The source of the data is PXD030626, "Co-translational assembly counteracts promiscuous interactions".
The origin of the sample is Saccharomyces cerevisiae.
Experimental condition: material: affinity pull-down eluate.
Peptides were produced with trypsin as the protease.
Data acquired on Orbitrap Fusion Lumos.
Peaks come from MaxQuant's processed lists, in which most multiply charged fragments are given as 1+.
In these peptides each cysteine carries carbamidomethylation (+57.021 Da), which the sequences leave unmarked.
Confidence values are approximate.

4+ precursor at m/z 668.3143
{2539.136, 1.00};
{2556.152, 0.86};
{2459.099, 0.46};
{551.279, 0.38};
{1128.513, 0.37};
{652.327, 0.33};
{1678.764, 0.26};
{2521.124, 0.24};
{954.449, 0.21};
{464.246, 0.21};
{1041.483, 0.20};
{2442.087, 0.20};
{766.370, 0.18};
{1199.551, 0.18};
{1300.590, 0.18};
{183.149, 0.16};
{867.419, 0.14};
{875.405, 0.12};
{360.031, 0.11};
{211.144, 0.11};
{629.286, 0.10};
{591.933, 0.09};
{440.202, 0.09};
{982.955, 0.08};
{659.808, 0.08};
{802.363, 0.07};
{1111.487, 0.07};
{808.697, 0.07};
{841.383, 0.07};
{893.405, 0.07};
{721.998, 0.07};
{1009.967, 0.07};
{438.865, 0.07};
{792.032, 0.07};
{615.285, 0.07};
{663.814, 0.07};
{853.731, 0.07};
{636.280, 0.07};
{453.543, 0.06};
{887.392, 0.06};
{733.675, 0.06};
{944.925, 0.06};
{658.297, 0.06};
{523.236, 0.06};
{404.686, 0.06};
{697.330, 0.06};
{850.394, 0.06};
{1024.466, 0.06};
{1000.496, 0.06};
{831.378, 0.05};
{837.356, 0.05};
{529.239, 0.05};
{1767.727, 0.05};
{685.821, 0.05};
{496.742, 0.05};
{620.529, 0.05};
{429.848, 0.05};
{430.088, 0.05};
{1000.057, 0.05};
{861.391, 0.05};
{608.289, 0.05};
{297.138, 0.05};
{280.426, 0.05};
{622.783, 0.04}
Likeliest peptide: LPSSSPHSQAPSGHTASSSTNTSSTTR
Confidence: 99%
Mods: none; Molecular formula: C106H172N36O45; Theoretical neutral mass: 2669.2277 Da; Precursor mass error: +0.1 ppm; Matched intensity: 57%; Backbone bonds with an ion: 15 of 26; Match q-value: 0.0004; Protein match: E3 ubiquitin-protein ligase RSP5 (RSP5, P39940); Species: Saccharomyces cerevisiae; Measured neutral mass: 2669.228 Da
Ions assigned: 464.246 (y4), 551.279 (y5), 652.327 (y6), 766.370 (y7), 867.419 (y8), 954.449 (y9), 1041.483 (y10), 1128.513 (y11), 1199.551 (y12), 1300.590 (y13), 1678.764 (y17), 875.405 (y18^2+), 982.955 (y20^2+), 733.675 (y22^3+), 211.144 (b2), 496.742 (b10^2+), 685.821 (b14^2+), 1009.967 (b21^2+), 850.394 (y8-17), 1111.487 (y11-17), 831.378 (y17-17^2+), 2442.087 (y25-18), 2539.136 (y26-18), 608.289 (b13-18^2+), 893.405 (b19-18^2+), 183.149 (a2), 663.814 (precursor-18^4+)